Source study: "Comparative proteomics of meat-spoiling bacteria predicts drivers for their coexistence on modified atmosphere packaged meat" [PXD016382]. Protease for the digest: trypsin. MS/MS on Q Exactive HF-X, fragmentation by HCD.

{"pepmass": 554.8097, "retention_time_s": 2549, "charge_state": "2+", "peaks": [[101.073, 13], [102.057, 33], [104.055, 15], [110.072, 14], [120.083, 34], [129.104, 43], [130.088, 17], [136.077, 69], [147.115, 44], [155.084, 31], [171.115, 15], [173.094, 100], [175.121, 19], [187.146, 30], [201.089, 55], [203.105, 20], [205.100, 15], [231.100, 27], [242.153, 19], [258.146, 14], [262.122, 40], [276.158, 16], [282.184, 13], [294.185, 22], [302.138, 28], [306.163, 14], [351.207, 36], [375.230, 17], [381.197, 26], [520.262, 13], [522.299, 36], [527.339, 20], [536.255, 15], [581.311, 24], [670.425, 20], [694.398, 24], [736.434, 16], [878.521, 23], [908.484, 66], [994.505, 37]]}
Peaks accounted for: y1 +R = 175.121; y5 = 581.311; y6 +L = 694.398; y8 +AL = 878.521; b2 +TE = 231.100; b3 +A = 302.138; a2 = 203.105; imm E = 102.057; imm Y = 136.077
Likeliest peptide: TEALLYTAAR
Certainty: 99%
Not ruled out: none close
Modified residues: none
Calculated mass: 1107.5924 Da
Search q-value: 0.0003
Measured neutral mass: 1107.605 Da